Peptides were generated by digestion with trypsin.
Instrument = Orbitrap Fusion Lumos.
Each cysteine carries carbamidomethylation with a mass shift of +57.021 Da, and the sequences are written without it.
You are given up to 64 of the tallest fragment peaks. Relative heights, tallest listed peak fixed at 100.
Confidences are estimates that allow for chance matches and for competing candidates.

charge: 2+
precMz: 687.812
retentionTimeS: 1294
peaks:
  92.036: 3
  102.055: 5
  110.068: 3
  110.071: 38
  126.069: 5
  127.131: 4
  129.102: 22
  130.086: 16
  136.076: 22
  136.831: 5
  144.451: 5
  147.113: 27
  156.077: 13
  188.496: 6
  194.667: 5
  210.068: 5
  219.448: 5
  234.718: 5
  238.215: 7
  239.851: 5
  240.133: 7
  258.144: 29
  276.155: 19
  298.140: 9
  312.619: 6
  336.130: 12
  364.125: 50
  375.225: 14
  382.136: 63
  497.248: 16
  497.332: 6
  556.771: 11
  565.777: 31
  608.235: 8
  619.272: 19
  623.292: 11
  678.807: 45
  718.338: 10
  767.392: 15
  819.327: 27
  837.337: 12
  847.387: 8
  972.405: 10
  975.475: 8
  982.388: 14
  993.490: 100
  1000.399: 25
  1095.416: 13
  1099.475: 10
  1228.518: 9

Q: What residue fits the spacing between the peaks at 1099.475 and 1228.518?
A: The gap amounts to 129.043; the matching residue is glutamate (E) at residue mass 129.043.

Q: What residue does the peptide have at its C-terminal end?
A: Lysine (K).

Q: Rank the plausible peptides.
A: {"EDHPEASAYVEK": 0.99}

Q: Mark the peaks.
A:
| m/z | ion |
|---|---|
| 993.490 | y9 |
| 382.136 | b3 |
| 364.125 | b3-H2O |
| 678.807 | parent-H2O 2+ |
| 110.071 | H immonium |
| 565.777 | y10 2+ |
| 258.144 | y2-H2O |
| 147.113 | y1 |
| 819.327 | b8-H2O |
| 1000.399 | b9 |
| 136.076 | Y immonium |
| 129.102 | y1-H2O |
| 619.272 | internal PEASAY |
| 276.155 | y2 |
| 497.248 | y9 2+ |
| 130.086 | y1-NH3 |
| 767.392 | y7 |
| 375.225 | y3 |
| 982.388 | b9-H2O |
| 837.337 | b8 |
| 556.771 | y10-H2O 2+ |
| 623.292 | y11 2+ |
| 972.405 | a9 |
| 1099.475 | b10 |
| 298.140 | internal PEA |
| 1228.518 | b11 |
| 975.475 | y9-H2O |
| 608.235 | b5 |
| 102.055 | a1 |

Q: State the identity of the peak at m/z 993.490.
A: That peak, m/z 993.490, is y9: the last 9 residues (PEASAYVEK), charge 1+.

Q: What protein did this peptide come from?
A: Uncharacterized protein (CTM59_12680, A0A2M8TI87), residues 125 to 136; it is shared, with other genes numbering 3.

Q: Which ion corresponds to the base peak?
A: Identity of m/z 993.490: y9 - the last 9 residues (PEASAYVEK), charge 1+.

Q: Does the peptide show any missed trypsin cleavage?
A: Missed sites: 0.